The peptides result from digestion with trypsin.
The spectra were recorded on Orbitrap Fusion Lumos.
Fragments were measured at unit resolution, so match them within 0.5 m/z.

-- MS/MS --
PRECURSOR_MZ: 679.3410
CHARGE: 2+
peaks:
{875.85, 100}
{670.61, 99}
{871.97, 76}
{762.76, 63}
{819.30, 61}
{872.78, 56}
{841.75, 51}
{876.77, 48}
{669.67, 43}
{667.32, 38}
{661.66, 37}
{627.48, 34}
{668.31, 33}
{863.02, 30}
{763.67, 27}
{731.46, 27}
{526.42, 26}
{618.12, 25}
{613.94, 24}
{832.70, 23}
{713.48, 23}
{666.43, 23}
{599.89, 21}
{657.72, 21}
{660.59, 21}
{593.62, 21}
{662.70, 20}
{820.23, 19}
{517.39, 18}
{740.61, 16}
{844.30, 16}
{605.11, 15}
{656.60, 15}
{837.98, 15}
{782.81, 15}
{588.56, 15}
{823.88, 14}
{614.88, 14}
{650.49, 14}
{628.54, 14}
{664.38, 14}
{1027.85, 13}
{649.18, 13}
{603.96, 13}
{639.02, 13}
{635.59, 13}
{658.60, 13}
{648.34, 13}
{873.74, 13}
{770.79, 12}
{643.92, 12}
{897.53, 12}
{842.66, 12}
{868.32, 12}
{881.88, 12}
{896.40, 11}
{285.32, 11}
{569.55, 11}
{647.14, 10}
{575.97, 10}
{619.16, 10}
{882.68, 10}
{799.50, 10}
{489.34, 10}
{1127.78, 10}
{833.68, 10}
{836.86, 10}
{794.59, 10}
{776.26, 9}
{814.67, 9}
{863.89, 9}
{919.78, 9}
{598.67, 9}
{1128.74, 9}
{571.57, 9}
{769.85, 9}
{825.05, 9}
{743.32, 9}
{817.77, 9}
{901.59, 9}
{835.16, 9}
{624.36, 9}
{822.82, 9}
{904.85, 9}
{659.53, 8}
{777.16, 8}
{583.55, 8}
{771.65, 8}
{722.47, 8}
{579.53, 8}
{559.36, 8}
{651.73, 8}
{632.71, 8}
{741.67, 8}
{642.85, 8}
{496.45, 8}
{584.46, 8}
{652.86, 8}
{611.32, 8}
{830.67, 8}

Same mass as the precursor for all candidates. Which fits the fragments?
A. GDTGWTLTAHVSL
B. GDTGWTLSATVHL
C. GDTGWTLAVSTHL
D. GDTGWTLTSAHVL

Best fit: D
b and y ions matched to peaks: 12 for A, 10 for B, 11 for C and 14 for D.

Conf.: confident, 99%
Annotated peaks: 526.42 [y5], 627.48 [y6], 740.61 [y7], 841.75 [y8], 1027.85 [y9], 593.62 [y11++], 517.39 [b5], 731.46 [b7], 713.48 [b7-H2O], 901.59 [b9-H2O], 489.34 [a5], 670.61 [precursor-H2O++], 628.54 [y6 13C], 741.67 [y7 13C], 842.66 [y8 13C]